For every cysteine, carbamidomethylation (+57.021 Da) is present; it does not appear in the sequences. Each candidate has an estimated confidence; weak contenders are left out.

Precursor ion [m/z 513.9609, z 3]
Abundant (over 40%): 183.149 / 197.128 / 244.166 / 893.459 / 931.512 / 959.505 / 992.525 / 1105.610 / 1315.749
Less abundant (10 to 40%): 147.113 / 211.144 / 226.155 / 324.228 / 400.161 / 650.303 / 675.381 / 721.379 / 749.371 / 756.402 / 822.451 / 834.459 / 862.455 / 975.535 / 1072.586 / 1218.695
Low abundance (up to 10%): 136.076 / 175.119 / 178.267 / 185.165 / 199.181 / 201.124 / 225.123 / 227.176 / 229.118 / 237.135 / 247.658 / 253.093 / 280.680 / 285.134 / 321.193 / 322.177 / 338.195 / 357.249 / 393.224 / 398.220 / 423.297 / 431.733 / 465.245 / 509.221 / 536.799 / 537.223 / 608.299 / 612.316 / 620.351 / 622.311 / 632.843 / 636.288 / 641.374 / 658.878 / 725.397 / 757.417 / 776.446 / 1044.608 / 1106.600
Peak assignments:
ion	m/z
y_2+	244.166
y_7+	893.459
y_11+	1315.749
a_2+	197.128
y_9+	1105.610
int(IP-CO)	183.149
y_8+	992.525
y_10+	1218.695
int(IP)	211.144
y_2-H2O+	226.155
int(IPI)	324.228
int(HDF)	400.161
y_1+	147.113
int(PIIVHD)	675.381
y_6+	756.402
int(FHI)	398.220
int(HDFH)	537.223
y_3+	357.249
y_5+	641.374
int(II-CO)	199.181
b_3+	322.177
int(PIIV)	423.297
int(IVHD)	465.245
b_2+	225.123
int(FH)	285.134
int(II)	227.176
y_5++	321.193
y_4++	247.658
int(HD)	253.093
int(VH)	237.135
Peptide: (pyro)-QIPIIVHDFHIPK, 99%
Mods: cyclisation to pyroglutamate on the N-terminus | Precursor mass error: -0.0 ppm | Share of listed intensity explained: 61% | Protein: NADH dehydrogenase [ubiquinone] 1 alpha subcomplex subunit 6 (g.12955, A0A1B6EMT6) | Neutral mass: 1538.861 Da | Order not shown by the fragments: Q1-I2

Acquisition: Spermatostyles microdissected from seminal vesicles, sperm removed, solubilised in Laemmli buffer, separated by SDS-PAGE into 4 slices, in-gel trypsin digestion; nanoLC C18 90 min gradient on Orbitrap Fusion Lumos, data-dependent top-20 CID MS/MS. Conditions of this sample: organism: Cuerna striata; material: spermatostyles (pooled from several males); extract: SDS-PAGE gel slice, in-gel tryptic digest; fraction: gel slice 3. Digestion enzyme: trypsin. Measured on Orbitrap Fusion Lumos.